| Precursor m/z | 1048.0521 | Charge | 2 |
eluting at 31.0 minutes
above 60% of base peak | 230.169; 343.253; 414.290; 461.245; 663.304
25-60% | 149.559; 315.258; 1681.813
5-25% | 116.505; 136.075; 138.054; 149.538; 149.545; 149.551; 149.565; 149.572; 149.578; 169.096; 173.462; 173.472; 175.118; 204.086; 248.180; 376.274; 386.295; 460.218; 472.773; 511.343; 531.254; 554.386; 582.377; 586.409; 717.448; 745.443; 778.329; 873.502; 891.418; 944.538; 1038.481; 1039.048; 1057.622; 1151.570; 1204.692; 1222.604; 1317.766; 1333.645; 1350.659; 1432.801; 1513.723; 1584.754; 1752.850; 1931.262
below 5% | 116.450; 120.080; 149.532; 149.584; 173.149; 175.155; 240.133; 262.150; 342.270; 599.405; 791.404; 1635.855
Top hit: (+229.16)-LAPAYQALFIDSDAQSR
Est. probability: 99%
Matched intensity: 78%
Backbone bonds with an ion: 14 of 16
Protein match: Importin N-terminal domain-containing protein (CTHT_0036850, G0S7M4)
Protein positions: 294-310
Taxon: Chaetomium thermophilum
Residues the ladder does not order: S12-D13, A14-Q15
Assigned peaks: immonium F at 120.08, immonium Y at 136.08, AP internal at 169.10, y1+ at 175.12, whole tag at 230.17, APA internal at 240.13, y2+ at 262.15, a1+ at 315.26, b1+ at 343.25, a2+ at 386.30, b2+ at 414.29, PAYQ internal at 460.22, y4+ at 461.25, b3+ at 511.34, PAYQA internal at 531.25, a4+ at 554.39, b4+ at 582.38, y6+ at 663.30, a5+ at 717.45, b5+ at 745.44, y7+ at 778.33, b6+ at 873.50, y8+ at 891.42, b7+ at 944.54, y9+ at 1038.48, p-H2O++ at 1039.05, b8+ at 1057.62, y10+ at 1151.57, b9+ at 1204.69, y11+ at 1222.60, b10+ at 1317.77, y12-NH3+ at 1333.65, y12+ at 1350.66, b11+ at 1432.80, y13+ at 1513.72, y14+ at 1584.75, y15+ at 1681.81, y16+ at 1752.85

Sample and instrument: Species of origin: Thermochaetoides thermophila. The sample: strain: CGMCC 3.17990; material: mycelium; medium: CCM medium; time: 3 days growth; temperature: 30, 50 and 55 °C mixed in one TMT set; fraction: 10. Proteins were proteolysed with trypsin. Spectra from Q Exactive Plus, fragmentation method HCD.